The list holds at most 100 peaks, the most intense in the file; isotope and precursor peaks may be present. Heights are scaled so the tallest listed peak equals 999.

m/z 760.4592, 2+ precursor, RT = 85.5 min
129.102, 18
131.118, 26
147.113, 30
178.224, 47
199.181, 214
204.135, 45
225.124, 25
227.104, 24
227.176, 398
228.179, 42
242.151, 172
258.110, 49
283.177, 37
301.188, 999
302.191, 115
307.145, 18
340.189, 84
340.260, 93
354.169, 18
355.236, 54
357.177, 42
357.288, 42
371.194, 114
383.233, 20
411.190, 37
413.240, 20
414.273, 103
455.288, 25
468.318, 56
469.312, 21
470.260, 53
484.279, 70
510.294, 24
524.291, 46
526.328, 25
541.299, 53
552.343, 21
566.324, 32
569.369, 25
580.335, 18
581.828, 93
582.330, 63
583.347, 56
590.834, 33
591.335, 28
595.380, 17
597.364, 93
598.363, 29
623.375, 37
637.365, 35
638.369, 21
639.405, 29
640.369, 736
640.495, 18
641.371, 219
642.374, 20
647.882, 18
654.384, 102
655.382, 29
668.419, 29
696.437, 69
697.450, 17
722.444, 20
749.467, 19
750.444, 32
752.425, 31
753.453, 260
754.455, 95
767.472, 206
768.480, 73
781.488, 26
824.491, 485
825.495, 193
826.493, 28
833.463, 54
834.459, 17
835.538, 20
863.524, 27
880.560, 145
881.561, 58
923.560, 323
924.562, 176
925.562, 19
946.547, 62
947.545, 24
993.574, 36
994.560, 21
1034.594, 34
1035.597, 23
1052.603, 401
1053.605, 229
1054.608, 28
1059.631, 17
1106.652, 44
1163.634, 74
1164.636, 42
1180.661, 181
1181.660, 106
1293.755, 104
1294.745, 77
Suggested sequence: LLLQEVALPEIPGK
Match confidence: almost certain
Could also be: none in contention
PTMs: none; Backbone bonds with an ion: 11 of 13; Neutral mass: 1518.904 Da; Stretches of unproven order: P9-E10
Ion assignments:
ion	m/z
y1-H2O	129.102
y1	147.113
a2	199.181
y2	204.135
int(PE)	227.104
b2	227.176
b2 13C	228.179
int(LQ)	242.151
int(QE)	258.110
y3-H2O	283.177
y3	301.188
y3 13C	302.191
int(LPE)	340.189
b3	340.260
int(LLQ)	355.236
int(QEV)	357.177
int(LQE)	371.194
int(EVAL)	413.240
y4	414.273
b4	468.318
int(LQEV)	470.260
int(LLQE)	484.279
a5	569.369
b5-NH3	580.335
y11-H2O++	581.828
y11-H2O++ 13C	582.330
y11++	590.834
y11++ 13C	591.335
b5	597.364
b5 13C	598.363
y6	640.369
y6 13C	641.371
y6 13C2	642.374
b6	696.437
b7-NH3	750.444
y7	753.453
y7 13C	754.455
b7	767.472
b7 13C	768.480
y8	824.491
y8 13C	825.495
y8 13C2	826.493
b8-NH3	863.524
b8	880.560
b8 13C	881.561
y9	923.560
y9 13C	924.562
y9 13C2	925.562
y10-H2O	1034.594
y10-H2O 13C	1035.597
y10	1052.603
y10 13C	1053.605
y10 13C2	1054.608
b10	1106.652
y11-NH3	1163.634
y11-NH3 13C	1164.636
y11	1180.661
y11 13C	1181.660
y12	1293.755

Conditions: The protein sample was treated with trypsin for digestion. The peptide ions were fragmented by HCD; the mass spectrometer was Orbitrap Fusion Lumos.